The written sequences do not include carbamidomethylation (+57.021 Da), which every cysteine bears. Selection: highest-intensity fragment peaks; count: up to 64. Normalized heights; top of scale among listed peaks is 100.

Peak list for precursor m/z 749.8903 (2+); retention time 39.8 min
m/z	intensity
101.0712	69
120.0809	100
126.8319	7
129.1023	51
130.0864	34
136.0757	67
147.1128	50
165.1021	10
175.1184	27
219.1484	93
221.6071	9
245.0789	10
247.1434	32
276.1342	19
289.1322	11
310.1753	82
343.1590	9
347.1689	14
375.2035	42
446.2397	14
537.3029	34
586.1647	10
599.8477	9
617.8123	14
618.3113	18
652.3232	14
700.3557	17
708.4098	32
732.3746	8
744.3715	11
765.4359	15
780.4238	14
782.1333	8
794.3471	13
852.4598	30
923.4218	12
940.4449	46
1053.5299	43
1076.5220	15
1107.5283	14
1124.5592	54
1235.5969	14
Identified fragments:
147.1128,y1
310.1753,y2
537.3029,y4
652.3232,y5
780.4238,y6
940.4449,y7
1053.5299,y8
700.3557,y11(2+)
247.1434,b2
375.2035,b3
446.2397,b4
1076.5220,b9
129.1023,y1-18
130.0864,y1-17
923.4218,y7-17
1235.5969,y10-17
617.8123,y10-18(2+)
618.3113,y10-17(2+)
219.1484,a2
276.1342,internal-FQ
289.1322,internal-CK
343.1590,internal-DNI
347.1689,internal-FQA
101.0712,immonium Q
120.0809,immonium F
136.0757,immonium Y
First choice: VFQALCKDNIYK (0.99)
Modifications: only the fixed ones; Theoretical neutral mass: 1497.7650 Da; Precursor error: +0.7 ppm; Matched intensity: 78%; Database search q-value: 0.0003; Protein: Solute carrier family 12 member 1 (SLC12A1, Q13621); Position in protein: 518-529; Organism: Homo sapiens; Precursor neutral mass: 1497.766 Da

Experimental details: Biological source: Homo sapiens. Conditions of this sample: run type: fraction series; material: kidney cortex biopsy, pooled; fraction: gel slice 06. The enzyme used for digestion was trypsin. Spectra were acquired on Q Exactive HF.